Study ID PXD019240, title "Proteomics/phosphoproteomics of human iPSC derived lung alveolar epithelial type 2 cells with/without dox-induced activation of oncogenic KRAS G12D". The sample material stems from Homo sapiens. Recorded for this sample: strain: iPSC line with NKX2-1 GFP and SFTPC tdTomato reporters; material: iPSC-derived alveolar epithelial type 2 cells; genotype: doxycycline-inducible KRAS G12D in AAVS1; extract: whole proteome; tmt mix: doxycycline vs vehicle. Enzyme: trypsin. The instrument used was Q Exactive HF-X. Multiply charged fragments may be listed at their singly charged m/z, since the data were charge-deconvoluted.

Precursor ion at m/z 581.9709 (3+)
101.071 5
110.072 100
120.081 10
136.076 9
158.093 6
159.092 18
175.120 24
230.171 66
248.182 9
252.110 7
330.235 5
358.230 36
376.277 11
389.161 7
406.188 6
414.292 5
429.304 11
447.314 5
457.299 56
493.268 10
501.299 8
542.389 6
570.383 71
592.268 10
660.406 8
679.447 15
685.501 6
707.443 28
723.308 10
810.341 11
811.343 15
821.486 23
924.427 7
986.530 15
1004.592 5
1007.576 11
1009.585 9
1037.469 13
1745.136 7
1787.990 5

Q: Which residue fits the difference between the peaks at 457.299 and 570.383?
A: For a gap of 113.084, the match is leucine or isoleucine (L/I), with residue mass 113.084.

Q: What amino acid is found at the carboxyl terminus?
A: R, arginine.

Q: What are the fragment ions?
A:
- 175.120: y1+ +R
- 406.188: y3+ +C(cam)A
- 592.268: y4+ +W
- 723.308: y5+ +M
- 810.341: y6+ +S
- 1037.469: y8+ +NL
- 358.230: b1+ +(tmt)-Q
- 457.299: b2+ +V
- 570.383: b3+ +L
- 707.443: b4+ +H
- 821.486: b5+ +N
- 158.093: y1-NH3+
- 389.161: y3-NH3+
- 330.235: a1+
- 429.304: a2+
- 542.389: a3+
- 679.447: a4+
- 252.110: HN internal
- 101.071: immonium Q
- 110.072: immonium H
- 159.092: immonium W
- 230.171: whole tag

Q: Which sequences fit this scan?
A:
* (tmt)-QVLHNLSMWC(cam)AR, firm, 99%

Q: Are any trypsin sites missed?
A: The peptide contains none.